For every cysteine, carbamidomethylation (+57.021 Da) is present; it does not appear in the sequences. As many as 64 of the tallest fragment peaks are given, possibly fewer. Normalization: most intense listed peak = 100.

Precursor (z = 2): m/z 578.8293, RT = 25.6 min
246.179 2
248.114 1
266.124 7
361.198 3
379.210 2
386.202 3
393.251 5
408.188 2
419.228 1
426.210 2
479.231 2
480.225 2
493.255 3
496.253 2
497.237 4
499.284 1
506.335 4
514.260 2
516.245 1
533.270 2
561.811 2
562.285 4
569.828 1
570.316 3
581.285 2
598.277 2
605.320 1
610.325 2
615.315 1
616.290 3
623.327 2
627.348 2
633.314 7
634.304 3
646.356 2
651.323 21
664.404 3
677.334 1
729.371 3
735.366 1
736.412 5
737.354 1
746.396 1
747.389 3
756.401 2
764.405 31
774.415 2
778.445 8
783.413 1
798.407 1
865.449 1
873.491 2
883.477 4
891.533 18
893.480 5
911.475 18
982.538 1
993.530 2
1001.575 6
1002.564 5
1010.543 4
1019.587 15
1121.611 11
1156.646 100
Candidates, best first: {"HQINSALFVK": "99%"}
Theoretical neutral mass: 1155.6400 Da; Error: +3.5 ppm; Bonds covered: 8 of 9; Measured neutral mass: 1155.644 Da; Cleavage: one end was not made by the enzyme
Ions assigned: 1156.646 [prec], 764.405 [b7], 651.323 [b6], 911.475 [b8], 891.533 [y8], 1019.587 [y9], 778.445 [y7], 633.314 [b6-H2O], 266.124 [b2], 1001.575 [y9-H2O], 393.251 [y3], 736.412 [a7], 1002.564 [y9-NH3], 1010.543 [b9], 506.335 [y4], 883.477 [a8], 493.255 [b4], 664.404 [y6], 570.316 [prec-NH3++], 386.202 [INSA internal], 361.198 [b3-H2O], 379.210 [b3], 246.179 [y2], 623.327 [a6], 248.114 [b2-H2O], 569.828 [prec-H2O++], 419.228 [SALF internal], 746.396 [b7-H2O]

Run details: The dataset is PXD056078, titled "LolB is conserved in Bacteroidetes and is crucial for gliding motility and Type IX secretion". Sampled organism(s): Flavobacterium johnsoniae. Proteins were subjected to digestion with trypsin. Note that the instrument was timsTOF Pro.